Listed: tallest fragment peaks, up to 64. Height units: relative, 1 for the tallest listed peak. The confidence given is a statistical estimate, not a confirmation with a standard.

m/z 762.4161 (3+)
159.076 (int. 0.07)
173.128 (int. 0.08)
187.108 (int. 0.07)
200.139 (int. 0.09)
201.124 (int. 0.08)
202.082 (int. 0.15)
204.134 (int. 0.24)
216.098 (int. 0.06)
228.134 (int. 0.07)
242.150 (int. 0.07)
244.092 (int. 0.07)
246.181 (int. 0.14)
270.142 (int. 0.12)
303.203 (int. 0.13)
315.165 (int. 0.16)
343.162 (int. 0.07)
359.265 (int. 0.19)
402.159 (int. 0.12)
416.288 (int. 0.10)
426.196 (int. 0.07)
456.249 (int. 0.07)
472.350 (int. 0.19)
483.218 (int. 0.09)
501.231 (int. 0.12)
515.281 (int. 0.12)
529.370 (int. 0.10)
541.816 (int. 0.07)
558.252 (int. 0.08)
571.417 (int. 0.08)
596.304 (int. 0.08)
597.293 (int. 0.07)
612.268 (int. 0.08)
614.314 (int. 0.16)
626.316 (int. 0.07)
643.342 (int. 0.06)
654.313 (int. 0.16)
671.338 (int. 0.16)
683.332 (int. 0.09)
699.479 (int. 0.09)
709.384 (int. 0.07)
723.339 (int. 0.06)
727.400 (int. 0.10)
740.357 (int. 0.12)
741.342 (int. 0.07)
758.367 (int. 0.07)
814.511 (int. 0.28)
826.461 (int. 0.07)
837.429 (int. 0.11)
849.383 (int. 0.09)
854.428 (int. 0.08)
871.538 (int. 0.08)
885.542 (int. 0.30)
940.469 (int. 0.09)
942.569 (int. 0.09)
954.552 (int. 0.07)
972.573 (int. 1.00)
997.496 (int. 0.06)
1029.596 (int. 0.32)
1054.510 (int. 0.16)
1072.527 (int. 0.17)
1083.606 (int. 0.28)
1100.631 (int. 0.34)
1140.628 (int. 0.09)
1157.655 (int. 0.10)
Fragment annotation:
  246.18 y2
  359.27 y3
  472.35 y4
  571.42 y5
  699.48 y6
  814.51 y7
  885.54 y8
  972.57 y9
  1100.63 y10
  558.25 b5
  671.34 b6
  758.37 b7
  1072.53 b10
  1083.61 y10-NH3
  541.82 y10-H2O++
  654.31 b6-NH3
  740.36 b7-H2O
  741.34 b7-NH3
  854.43 b8-NH3
  940.47 b9-H2O
  1054.51 b10-H2O
  643.34 a6
  159.08 int(SA)
  173.13 int(LS-CO)
  200.14 int(NL-CO)
  201.12 int(LS)
  202.08 int(SN)
  216.10 int(NT)
  228.13 int(NL)
  242.15 int(LQ)
  244.09 int(DQ)
  315.17 int(ISN)
  343.16 int(DQV)
Sequence: VGNTE(+57.02)LSISNLQSADQVLLVK - 0.15; or (+57.02)-VGNTELSISNLQSADQVLLVK - 0.15

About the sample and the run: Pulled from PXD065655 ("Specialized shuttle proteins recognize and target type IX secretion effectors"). Organism(s): Flavobacterium johnsoniae. Sample conditions: strain: CJ1827 (streptomycin-resistant derivative of ATCC 17061); material: cell lysate; medium: Casitone Yeast Extract (CYE); extract: anti-GFP co-immunoprecipitation after DSSO cross-linking. Protein cleavage by trypsin. The measurements were made on Q Exactive Plus. Fragment m/z values are singly charged equivalents where a charge could be assigned, and as recorded otherwise.